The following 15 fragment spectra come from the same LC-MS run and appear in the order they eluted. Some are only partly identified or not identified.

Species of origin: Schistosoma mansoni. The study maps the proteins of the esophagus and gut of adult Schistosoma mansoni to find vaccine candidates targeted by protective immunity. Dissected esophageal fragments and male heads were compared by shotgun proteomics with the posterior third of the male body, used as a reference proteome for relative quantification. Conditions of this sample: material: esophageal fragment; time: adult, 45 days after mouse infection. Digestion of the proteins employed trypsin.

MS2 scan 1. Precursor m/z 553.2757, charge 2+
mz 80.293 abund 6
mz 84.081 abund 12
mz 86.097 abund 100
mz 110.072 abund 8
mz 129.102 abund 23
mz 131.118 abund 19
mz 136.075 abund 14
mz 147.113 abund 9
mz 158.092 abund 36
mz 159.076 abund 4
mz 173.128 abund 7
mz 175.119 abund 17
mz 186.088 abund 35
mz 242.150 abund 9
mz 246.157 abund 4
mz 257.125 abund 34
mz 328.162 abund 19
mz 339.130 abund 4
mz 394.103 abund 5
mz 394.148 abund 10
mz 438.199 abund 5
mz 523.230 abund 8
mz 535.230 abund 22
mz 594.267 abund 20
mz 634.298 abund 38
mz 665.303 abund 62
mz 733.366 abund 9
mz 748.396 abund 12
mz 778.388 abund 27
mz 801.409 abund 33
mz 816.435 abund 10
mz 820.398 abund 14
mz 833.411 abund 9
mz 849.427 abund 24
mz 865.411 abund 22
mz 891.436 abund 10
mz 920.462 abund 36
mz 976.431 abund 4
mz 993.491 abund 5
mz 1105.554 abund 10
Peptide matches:
#1 [Carbamidomethyl]-GAAAIAASC[Carbamidomethyl]TR [0.70]
Assignments:
86.097	immonium L/I
158.092	a2
159.076	int. AS
175.119	y1
186.088	b2
257.125	b3
328.162	b4
523.230	y4
594.267	y5
665.303	y6
778.388	y7
849.427	y8
920.462	y9

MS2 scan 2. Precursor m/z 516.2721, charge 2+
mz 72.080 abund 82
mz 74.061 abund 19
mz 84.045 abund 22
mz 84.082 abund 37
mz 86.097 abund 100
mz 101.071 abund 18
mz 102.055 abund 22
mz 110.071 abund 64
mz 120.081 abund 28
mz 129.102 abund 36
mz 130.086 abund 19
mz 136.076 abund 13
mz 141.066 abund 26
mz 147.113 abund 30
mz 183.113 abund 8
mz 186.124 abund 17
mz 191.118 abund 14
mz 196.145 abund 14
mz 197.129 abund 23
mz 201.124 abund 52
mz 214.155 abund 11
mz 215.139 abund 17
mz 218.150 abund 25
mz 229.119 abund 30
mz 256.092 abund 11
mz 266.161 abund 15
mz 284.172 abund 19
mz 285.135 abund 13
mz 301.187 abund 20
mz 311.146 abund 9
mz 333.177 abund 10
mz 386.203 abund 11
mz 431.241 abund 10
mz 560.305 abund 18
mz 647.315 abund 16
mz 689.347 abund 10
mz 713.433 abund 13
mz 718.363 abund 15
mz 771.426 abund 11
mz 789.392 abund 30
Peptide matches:
#1 QLTELNN[Deamidated]AK [0.95]
Modified residues: deamidation on N7 | Monoisotopic mass: 1030.5295 Da | Precursor mass error: +0.2 ppm | Explained intensity: 45%
Assignments:
74.061	immonium T
84.045	immonium E-H2O
84.082	immonium K-NH3
86.097	immonium L/I
101.071	a1
102.055	immonium E
129.102	y1-H2O
130.086	y1-NH3
147.113	y1
201.124	y2-NH3
214.155	a2
218.150	y2
333.177	y3
560.305	y5
689.347	y6

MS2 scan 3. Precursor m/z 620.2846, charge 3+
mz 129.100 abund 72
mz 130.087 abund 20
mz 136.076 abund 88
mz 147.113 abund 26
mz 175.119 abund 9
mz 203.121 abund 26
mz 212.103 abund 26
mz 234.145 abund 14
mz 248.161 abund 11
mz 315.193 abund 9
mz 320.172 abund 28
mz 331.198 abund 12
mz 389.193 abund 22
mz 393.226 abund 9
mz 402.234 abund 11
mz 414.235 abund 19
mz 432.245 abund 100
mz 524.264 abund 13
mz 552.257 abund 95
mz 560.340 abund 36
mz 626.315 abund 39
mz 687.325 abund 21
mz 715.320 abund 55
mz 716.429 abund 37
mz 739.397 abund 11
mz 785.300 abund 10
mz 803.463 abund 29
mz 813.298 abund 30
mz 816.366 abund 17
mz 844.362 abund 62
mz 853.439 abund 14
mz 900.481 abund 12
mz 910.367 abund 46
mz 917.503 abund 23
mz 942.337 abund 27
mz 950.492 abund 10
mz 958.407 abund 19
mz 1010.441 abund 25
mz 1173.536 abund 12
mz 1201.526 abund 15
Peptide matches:
#1 RYS[Phospho]YYENSGVKPSTK [0.99]
Modified residues: phosphorylation on S3 | Monoisotopic mass: 1857.8298 Da | Precursor mass error: +1.1 ppm | Explained intensity: 74% | From protein: Arrestin_C domain-containing protein (A0A3Q0KKE8)
Assignments:
129.100	y1-H2O
130.087	y1-NH3
136.076	immonium Y
147.113	y1
248.161	y2
320.172	b2
389.193	b3-H3PO4
393.226	y8-H2O^2
402.234	y8^2
414.235	y4-H2O
432.245	y4
552.257	b4-H3PO4
560.340	y5
715.320	b5-H3PO4
716.429	y7
785.300	a5
803.463	y8
813.298	b5
844.362	b6-H3PO4
900.481	y9-NH3
917.503	y9
942.337	b6
958.407	b7-H3PO4
1201.526	b10-H3PO4

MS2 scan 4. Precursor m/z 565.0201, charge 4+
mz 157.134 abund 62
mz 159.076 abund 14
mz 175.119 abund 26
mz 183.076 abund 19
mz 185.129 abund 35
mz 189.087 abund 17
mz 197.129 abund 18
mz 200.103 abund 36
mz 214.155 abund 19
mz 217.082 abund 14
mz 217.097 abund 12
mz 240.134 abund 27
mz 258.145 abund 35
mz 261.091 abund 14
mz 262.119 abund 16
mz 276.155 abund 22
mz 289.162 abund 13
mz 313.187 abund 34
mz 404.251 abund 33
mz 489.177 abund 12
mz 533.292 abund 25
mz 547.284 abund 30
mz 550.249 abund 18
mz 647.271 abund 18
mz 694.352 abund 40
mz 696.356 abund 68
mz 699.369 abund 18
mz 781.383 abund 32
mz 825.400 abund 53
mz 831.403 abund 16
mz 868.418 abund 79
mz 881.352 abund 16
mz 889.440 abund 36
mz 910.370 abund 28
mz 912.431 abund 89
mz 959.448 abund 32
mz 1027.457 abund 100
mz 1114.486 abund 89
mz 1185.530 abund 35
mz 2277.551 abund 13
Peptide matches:
#1 IAQIKEEMEASN[Deamidated]SEYEKEK [0.99]
Modified residues: deamidation on N12 | Monoisotopic mass: 2256.0468 Da | Precursor mass error: +2.0 ppm | Explained intensity: 60%
Assignments:
157.134	a2
159.076	int. AS
185.129	b2
189.087	int. SE-CO
200.103	int. AQ
217.082	int. SE
258.145	y2-H2O
261.091	int. EM
276.155	y2
313.187	b3
404.251	y3
533.292	y4
550.249	int. EYEK
696.356	y5
825.400	y6
912.431	y7
1027.457	y8
1114.486	y9
1185.530	y10

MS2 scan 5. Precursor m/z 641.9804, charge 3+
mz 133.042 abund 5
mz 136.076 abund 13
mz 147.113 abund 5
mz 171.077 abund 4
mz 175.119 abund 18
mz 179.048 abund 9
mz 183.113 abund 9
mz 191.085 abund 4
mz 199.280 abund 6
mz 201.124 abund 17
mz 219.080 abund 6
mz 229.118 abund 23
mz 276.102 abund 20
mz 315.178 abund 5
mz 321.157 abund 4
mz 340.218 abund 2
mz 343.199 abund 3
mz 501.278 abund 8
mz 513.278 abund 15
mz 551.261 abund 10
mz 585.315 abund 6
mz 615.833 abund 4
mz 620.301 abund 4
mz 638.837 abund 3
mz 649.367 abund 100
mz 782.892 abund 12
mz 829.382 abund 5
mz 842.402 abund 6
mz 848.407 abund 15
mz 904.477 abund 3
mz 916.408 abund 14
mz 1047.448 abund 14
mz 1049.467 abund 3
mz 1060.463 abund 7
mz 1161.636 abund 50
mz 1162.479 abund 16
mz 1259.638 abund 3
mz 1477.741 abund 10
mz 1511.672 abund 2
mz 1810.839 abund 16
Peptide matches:
#1 IDMSSNN[Deamidated]GALRDPTIYR [0.98]
Modified residues: deamidation on N7 | Monoisotopic mass: 1922.9156 Da | Precursor mass error: +1.9 ppm | Explained intensity: 61% | From protein: Proline--tRNA ligase (A0A3Q0KMZ1)
Assignments:
136.076	immonium Y
175.119	y1
191.085	int. MS-CO
201.124	a2
219.080	int. MS
229.118	b2
321.157	y2-NH3
638.837	y11^2
649.367	y5
782.892	y14^2
848.407	y15^2
1161.636	y10
1259.638	y11-NH3
1477.741	y13
1810.839	y16

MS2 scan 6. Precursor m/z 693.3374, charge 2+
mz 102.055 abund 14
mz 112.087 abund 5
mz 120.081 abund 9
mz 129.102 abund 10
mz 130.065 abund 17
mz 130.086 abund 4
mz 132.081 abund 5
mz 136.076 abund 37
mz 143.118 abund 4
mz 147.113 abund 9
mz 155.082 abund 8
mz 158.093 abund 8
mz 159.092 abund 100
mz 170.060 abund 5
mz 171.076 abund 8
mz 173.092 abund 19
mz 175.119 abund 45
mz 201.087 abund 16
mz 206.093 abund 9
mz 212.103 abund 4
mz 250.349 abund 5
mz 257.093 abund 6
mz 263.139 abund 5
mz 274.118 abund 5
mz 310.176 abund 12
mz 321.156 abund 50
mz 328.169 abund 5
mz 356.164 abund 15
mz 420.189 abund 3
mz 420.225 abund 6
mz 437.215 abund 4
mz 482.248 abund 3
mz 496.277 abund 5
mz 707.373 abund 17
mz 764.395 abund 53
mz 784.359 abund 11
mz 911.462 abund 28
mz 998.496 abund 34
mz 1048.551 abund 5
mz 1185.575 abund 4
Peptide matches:
#1 AEWSFGPNSVYK via the M+1 peak [0.90]
Modified residues: none | Monoisotopic mass: 1383.6459 Da | Explained intensity: 64%
Assignments:
102.055	immonium E
120.081	immonium F
129.102	y1-H2O
130.086	y1-NH3
136.076	immonium Y
147.113	y1
155.082	int. GP
159.092	immonium W
173.092	a2
201.087	b2
212.103	int. PN
263.139	int. VY
274.118	int. WS
310.176	y2
496.277	y4
707.373	y6
764.395	y7
911.462	y8
998.496	y9

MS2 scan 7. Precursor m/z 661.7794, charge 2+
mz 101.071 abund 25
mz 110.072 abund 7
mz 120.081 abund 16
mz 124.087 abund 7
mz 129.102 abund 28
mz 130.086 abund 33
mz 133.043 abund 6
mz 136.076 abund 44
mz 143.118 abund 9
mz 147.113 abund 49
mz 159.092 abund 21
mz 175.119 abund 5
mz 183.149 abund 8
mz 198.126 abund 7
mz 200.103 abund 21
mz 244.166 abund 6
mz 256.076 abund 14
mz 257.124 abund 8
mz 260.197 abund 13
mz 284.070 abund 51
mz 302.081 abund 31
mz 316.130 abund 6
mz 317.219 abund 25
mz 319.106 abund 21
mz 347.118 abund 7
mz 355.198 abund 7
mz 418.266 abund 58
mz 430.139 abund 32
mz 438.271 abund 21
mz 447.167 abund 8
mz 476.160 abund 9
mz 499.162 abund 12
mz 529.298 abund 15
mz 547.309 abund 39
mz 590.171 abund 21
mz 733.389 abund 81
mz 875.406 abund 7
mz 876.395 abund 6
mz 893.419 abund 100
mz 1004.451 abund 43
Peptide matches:
#1 C[Pyro-carbamidomethyl]SAQC[Carbamidomethyl]WETGIK [0.70]
Assignments:
101.071	immonium Q
129.102	y1-H2O
130.086	y1-NH3
133.043	immonium C(cam)
147.113	y1
159.092	immonium W
200.103	int. AQ
260.197	y2
284.070	b3-H2O
302.081	b3
316.130	int. WE
317.219	y3
347.118	int. C[Carbamidomethyl]W
418.266	y4
430.139	b4
447.167	int. SAQC[Carbamidomethyl]
476.160	int. C[Carbamidomethyl]WE
529.298	y5-H2O
547.309	y5
590.171	b5
733.389	y6
875.406	y7-H2O
876.395	y7-NH3
893.419	y7
1004.451	y8-NH3

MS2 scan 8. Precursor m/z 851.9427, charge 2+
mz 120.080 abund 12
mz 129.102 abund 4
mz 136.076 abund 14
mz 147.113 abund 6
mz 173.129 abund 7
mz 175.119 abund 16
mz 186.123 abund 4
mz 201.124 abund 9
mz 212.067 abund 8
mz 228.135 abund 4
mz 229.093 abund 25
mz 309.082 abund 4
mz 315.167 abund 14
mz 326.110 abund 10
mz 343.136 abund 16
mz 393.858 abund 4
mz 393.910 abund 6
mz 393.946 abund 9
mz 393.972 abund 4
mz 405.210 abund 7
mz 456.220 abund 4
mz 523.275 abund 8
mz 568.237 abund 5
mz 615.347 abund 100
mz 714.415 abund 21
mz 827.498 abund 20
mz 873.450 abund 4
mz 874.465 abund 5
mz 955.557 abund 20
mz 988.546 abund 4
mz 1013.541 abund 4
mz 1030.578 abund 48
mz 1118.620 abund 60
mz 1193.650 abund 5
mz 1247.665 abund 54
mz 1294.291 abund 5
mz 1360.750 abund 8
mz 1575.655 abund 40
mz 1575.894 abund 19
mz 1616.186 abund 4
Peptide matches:
#1 NNNLEYQLVPITER [0.99]
Modified residues: none | Monoisotopic mass: 1701.8686 Da | Precursor mass error: +1.3 ppm | Explained intensity: 63% | From protein: Alpha-mannosidase (A0A3Q0KLW3)
Assignments:
136.076	immonium Y
175.119	y1
212.067	b2-NH3
228.135	int. NL
229.093	b2
326.110	b3-NH3
343.136	b3
405.210	y3
456.220	b4
568.237	b5-NH3
615.347	y5
714.415	y6
827.498	y7
955.557	y8
1118.620	y9
1247.665	y10
1360.750	y11

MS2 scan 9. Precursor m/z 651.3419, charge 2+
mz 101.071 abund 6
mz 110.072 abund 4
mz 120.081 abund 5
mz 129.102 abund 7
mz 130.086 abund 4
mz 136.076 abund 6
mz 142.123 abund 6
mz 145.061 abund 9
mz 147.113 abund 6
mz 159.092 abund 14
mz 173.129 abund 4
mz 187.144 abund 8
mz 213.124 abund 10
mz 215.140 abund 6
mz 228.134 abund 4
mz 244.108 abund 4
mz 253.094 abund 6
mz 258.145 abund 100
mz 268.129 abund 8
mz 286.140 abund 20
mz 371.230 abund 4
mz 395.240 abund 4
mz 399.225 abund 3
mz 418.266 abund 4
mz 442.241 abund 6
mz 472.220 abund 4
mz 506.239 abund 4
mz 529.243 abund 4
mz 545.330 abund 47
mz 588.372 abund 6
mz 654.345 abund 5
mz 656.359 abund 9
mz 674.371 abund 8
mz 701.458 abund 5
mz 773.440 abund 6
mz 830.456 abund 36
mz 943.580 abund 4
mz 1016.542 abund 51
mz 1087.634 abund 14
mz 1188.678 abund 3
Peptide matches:
#1 [Carbamidomethyl]-DIWGVEPSTIK [0.60]
Assignments:
129.102	y1-H2O
130.086	y1-NH3
145.061	a1
147.113	y1
159.092	immonium W
187.144	int. TI-CO
215.140	int. TI
244.108	int. WG
258.145	a2
268.129	b2-H2O
286.140	b2
399.225	int. PSTI
472.220	b3
529.243	b4
545.330	y5
656.359	y6-H2O
674.371	y6
773.440	y7
830.456	y8
1016.542	y9

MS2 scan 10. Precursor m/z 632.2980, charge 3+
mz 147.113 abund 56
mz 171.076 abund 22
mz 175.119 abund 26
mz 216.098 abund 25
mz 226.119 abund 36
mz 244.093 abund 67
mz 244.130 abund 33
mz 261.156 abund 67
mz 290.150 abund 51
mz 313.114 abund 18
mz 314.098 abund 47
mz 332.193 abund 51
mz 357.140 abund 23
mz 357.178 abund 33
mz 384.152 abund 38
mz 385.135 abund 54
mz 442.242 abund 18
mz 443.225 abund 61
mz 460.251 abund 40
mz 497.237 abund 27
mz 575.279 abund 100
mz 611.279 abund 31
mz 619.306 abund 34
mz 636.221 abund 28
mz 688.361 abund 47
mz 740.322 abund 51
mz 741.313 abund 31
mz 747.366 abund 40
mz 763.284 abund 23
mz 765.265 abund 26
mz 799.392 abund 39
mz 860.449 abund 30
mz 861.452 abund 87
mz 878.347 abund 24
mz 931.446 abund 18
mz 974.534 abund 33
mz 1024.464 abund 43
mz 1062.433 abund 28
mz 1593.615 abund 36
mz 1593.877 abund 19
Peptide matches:
#1 QSDAINELADQLDQANK with a sodium ion in place of a proton (+21.982 Da) (unlocalised) [0.90]
Assignments:
147.113	y1
216.098	b2
244.093	int. NE
244.130	y2-NH3
261.156	y2
313.114	b3-H2O
314.098	b3-NH3
332.193	y3
357.178	int. INE
384.152	b4-H2O
385.135	b4-NH3
442.242	y4-H2O
443.225	y4-NH3
460.251	y4
497.237	b5-H2O
575.279	y5
611.279	b6-H2O
688.361	y6
740.322	b7-H2O
741.313	b7-NH3
747.366	y13^2
799.392	y7-NH3
1024.464	y9
1062.433	b10-NH3

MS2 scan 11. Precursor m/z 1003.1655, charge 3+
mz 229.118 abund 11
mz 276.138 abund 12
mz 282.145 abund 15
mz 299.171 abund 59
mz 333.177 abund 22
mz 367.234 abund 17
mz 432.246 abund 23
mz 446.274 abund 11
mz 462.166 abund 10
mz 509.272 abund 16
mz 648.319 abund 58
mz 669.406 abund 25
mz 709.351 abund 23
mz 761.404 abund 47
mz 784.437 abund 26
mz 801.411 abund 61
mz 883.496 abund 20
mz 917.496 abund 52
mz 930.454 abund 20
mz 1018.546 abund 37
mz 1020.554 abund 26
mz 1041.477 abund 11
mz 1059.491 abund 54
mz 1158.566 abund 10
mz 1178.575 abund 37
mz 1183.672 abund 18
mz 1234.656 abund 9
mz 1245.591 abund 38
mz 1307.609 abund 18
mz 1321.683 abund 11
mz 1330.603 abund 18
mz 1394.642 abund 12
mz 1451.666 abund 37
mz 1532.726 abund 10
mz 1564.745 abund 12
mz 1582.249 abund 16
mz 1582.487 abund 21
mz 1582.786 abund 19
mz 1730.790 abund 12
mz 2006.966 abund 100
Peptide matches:
#1 QGLIDQAM[Oxidation]KPPFTLGSEC[Carbamidomethyl]TGVISEVGEK [0.30]
#2 QGLIDQAMKP[Oxidation]PFTLGSEC[Carbamidomethyl]TGVISEVGEK [0.05]
#3 QGLIDQAMKPP[Oxidation]FTLGSEC[Carbamidomethyl]TGVISEVGEK [0.05]
The doubt is over which residue is modified.
Assignments, taking the likeliest candidate:
229.118	int. ID
276.138	int. M[Oxidation]K
282.145	b3-NH3
299.171	b3
333.177	y3
432.246	y4
462.166	int. DQAM[Oxidation]
509.272	b5-H2O
648.319	y6
709.351	b7-NH3
761.404	y7
917.496	y9
1018.546	y10
1178.575	y11
1307.609	y12
1394.642	y13
1451.666	y14
1564.745	y15
2006.966	y19

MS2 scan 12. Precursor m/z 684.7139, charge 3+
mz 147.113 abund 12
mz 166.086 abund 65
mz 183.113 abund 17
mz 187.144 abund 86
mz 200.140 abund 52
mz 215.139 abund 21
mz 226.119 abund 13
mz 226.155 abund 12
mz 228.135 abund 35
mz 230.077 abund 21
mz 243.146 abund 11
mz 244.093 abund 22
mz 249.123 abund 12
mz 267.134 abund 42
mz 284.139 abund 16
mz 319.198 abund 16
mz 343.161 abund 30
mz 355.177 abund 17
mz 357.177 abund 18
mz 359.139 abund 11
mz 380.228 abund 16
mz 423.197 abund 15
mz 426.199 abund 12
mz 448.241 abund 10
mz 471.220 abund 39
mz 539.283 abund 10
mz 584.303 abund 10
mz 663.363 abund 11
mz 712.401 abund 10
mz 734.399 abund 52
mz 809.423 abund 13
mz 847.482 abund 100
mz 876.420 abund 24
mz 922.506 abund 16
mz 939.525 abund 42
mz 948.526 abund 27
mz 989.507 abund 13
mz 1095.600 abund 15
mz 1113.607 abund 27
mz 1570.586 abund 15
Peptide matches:
#1 NLNEINKIPGPKPWALTF [0.90]
Modified residues: none | Monoisotopic mass: 2051.1204 Da | Precursor mass error: -0.3 ppm | Explained intensity: 59% | From protein: Fructose-bisphosphate aldolase (P53442)
Assignments:
166.086	y1
187.144	int. LT-CO
200.140	a2
215.139	int. LT
226.155	int. PK
228.135	b2
243.146	int. NK
244.093	int. NE
249.123	y2-H2O
267.134	y2
284.139	int. PW
355.177	int. PWA
357.177	int. LNE
380.228	int. PGPK
471.220	b4
584.303	b5
663.363	int. PGPKPW
809.423	b7-NH3
922.506	b8-NH3
939.525	b8
1095.600	y10-H2O
1113.607	y10

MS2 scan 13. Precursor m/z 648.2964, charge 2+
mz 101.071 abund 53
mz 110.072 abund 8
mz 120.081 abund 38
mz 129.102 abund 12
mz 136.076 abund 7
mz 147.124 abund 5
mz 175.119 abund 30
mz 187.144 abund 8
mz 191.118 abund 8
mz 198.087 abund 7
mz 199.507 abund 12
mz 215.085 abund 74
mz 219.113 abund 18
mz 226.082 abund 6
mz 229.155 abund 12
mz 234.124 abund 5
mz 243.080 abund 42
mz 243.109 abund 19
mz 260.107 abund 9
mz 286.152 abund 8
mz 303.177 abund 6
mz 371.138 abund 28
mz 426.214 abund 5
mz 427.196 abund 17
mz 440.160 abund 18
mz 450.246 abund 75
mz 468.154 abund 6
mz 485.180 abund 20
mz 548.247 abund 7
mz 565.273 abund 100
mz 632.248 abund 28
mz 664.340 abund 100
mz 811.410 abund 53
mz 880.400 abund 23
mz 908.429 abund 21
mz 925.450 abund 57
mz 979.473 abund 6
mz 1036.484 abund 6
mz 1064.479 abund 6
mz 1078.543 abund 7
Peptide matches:
#1 C[Carbamidomethyl]VQ[Ammonia-loss]NFVDFQR [0.70]
Assignments:
101.071	immonium Q
120.081	immonium F
175.119	y1
198.087	int. Q[Ammonia-loss]N-CO
226.082	int. Q[Ammonia-loss]N
260.107	b2
286.152	y2-NH3
303.177	y2
371.138	b3
450.246	y3
468.154	b4-NH3
485.180	b4
548.247	y4-NH3
565.273	y4
632.248	b5
664.340	y5
811.410	y6
908.429	y7-NH3
925.450	y7
1036.484	y8

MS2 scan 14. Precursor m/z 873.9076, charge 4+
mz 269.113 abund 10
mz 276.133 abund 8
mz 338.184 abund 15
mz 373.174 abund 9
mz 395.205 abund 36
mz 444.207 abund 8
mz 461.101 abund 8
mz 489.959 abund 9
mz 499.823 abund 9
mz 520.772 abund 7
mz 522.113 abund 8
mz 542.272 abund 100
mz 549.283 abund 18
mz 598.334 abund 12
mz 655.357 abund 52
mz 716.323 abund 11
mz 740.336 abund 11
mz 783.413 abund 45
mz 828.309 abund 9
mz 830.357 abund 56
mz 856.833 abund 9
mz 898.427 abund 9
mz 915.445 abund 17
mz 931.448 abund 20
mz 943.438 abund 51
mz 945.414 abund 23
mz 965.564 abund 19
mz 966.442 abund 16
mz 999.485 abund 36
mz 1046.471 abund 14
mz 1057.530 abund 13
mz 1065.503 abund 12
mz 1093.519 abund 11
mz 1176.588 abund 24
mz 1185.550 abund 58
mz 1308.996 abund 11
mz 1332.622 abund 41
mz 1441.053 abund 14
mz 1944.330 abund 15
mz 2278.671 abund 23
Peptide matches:
#1 DKEAIDSADTFNPEFTHQIFGESEQIFGYR via the M+1 peak [0.85]
Modified residues: none | Monoisotopic mass: 3490.5953 Da | Explained intensity: 51% | From protein: Histone acetyltransferase type B catalytic subunit (A0A3Q0KTR2)
Assignments:
338.184	y2
373.174	b3
395.205	y3
444.207	b4
542.272	y4
655.357	y5
740.336	int. PEFTHQ
783.413	y6
945.414	b9
999.485	y8
1046.471	b10
1185.550	y10
1332.622	y11

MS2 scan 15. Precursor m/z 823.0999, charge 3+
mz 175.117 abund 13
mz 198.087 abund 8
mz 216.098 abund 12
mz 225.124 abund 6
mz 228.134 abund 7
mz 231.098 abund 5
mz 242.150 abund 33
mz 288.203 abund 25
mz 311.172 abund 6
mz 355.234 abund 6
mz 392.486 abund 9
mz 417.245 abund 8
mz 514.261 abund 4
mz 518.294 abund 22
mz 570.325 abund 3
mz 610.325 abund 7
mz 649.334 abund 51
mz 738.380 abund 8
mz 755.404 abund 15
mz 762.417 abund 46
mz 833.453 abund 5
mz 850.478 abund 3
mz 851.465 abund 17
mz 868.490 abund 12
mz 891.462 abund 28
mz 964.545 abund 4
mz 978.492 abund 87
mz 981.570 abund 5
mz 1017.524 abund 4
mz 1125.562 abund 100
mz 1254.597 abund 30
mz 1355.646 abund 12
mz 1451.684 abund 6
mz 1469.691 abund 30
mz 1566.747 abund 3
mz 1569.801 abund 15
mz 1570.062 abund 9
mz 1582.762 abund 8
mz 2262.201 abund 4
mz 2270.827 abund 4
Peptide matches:
#1 IQLTNQGIINTEFSEIM[Oxidation]TELR via the M+1 peak [0.85]
Modified residues: oxidation on M17 | Monoisotopic mass: 2465.2472 Da | Explained intensity: 27%
Assignments:
175.117	y1
225.124	b2-NH3
242.150	b2
288.203	y2
355.234	b3
417.245	y3
518.294	y4
570.325	b5
738.380	b7-NH3
755.404	b7
850.478	b8-H2O
851.465	b8-NH3
868.490	b8
964.545	b9-NH3
981.570	b9